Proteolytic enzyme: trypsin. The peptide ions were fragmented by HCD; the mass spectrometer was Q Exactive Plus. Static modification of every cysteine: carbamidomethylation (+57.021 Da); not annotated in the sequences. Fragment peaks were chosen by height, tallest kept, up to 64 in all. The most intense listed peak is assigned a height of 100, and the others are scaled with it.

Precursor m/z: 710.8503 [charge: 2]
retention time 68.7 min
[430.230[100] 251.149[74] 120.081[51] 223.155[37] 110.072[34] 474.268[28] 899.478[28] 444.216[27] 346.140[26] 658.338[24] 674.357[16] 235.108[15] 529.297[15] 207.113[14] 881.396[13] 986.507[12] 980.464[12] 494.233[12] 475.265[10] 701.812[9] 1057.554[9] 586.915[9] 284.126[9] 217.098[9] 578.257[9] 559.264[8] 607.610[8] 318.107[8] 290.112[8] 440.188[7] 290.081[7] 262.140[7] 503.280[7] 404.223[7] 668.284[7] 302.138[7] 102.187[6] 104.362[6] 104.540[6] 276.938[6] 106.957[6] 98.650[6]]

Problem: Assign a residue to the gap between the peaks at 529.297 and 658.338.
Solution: The step is 129.041; glutamate (E) has residue mass 129.043 and matches it.

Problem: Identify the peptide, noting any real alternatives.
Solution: FSEASGAIEVPADK
Probability: 0.99

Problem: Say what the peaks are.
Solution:
120.081 Imm-F
207.113 a_2+
217.098 b_2-H2O+
235.108 b_2+
262.140 y_2+
284.126 int PAD
346.140 b_3-H2O+
430.230 y_4+
529.297 y_5+
658.338 y_6+
899.478 y_9+
986.507 y_10+
1057.554 y_11+